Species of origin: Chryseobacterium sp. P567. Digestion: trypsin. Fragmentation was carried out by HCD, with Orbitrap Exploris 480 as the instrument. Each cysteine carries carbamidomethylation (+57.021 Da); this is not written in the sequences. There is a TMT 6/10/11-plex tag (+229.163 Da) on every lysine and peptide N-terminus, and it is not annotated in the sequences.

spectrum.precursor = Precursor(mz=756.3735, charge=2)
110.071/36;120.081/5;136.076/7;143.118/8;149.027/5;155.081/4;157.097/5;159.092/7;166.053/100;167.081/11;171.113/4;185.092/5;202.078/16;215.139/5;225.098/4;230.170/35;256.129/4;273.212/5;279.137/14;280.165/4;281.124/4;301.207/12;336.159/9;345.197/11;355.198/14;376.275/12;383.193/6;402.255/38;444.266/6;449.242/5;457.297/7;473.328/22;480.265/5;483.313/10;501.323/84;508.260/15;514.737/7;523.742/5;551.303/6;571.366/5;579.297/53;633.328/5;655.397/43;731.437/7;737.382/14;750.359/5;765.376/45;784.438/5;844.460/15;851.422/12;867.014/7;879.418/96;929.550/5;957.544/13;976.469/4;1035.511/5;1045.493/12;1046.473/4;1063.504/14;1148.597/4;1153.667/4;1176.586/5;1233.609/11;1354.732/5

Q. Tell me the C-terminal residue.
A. Methionine (M).

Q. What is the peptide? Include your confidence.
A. DYAWNPSLGIM(ox)
Assignment confidence: 99%

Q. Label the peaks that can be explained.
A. {"imm Y": 136.076, "int(LG-CO)": 143.118, "int(PS-CO)": 157.097, "imm W": 159.092, "y1": 166.053, "int(PS-H2O)": 167.081, "int(LG)": 171.113, "int(PS)": 185.092, "y2-CH4SO": 215.139, "tag ion": 230.170, "y2": 279.137, "y3": 336.159, "b1": 345.197, "int(PSLG)": 355.198, "y4": 449.242, "a2": 480.265, "b2": 508.260, "a3": 551.303, "b3": 579.297, "y6": 633.328, "a4": 737.382, "b4": 765.376, "a5": 851.422, "b5": 879.418, "b6": 976.469, "a7": 1035.511, "b7-H2O": 1045.493, "b7-NH3": 1046.473, "b7": 1063.504, "a8": 1148.597, "b8": 1176.586, "b9": 1233.609}

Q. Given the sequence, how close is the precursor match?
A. Theoretical m/z 756.3737; mass error -0.3 ppm.

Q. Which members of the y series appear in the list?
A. y1, y2, y3, y4 and y6.

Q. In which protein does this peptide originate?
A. TonB-dependent siderophore receptor (EU348_12360, A0A411DNI3, Chryseobacterium indologenes), residues 461 to 471; the same sequence is also encoded elsewhere (other genes: 1).

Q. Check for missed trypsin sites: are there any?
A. Missed sites: 0.